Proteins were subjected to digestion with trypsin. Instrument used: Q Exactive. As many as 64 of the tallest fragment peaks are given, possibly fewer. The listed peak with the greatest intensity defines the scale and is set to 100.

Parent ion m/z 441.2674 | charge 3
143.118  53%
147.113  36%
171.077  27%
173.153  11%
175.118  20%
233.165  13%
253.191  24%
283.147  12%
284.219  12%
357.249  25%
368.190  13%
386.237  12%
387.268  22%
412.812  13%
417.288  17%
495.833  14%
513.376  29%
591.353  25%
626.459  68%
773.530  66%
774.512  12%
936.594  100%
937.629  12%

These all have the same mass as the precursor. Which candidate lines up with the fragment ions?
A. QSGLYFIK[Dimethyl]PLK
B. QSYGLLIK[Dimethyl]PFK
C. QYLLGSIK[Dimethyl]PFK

QSGLYFIK[Dimethyl]PLK, option A.

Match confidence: strong, 90%
Interpreted peaks:
147.113,y1
357.249,y3
368.190,b4-H2O
387.268,y6 2+
417.288,internal FIK[Dimethyl]
513.376,y4
626.459,y5
773.530,y6
936.594,y7